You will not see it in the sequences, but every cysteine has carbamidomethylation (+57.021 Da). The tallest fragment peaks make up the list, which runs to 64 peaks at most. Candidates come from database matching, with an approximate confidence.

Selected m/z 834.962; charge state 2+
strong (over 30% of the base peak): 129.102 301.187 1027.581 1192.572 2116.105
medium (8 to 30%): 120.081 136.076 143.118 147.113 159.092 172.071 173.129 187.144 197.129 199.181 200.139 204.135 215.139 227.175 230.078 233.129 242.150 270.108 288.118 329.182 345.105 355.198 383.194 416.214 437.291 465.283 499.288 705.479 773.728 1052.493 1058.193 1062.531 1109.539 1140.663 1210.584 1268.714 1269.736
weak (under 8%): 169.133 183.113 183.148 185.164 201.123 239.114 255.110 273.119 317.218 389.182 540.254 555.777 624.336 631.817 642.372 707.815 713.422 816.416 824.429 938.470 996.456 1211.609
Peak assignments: no ion series assigned
Top candidate: unknown
Observed mass: 1667.909 Da

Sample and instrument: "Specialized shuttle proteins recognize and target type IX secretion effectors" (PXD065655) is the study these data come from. Sample source (organism): Flavobacterium johnsoniae. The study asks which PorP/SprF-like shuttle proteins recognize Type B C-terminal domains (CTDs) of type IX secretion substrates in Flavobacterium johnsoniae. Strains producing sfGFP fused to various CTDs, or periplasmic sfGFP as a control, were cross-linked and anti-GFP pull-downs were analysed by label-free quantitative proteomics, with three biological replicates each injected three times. Experimental condition: strain: CJ1827 (streptomycin-resistant derivative of ATCC 17061); material: cell lysate; medium: Casitone Yeast Extract (CYE); extract: anti-GFP co-immunoprecipitation after DSSO cross-linking. Proteolysis: trypsin. The instrument was Q Exactive Plus. Processing: isotope clusters collapsed and converted to charge 1; other peaks left as measured.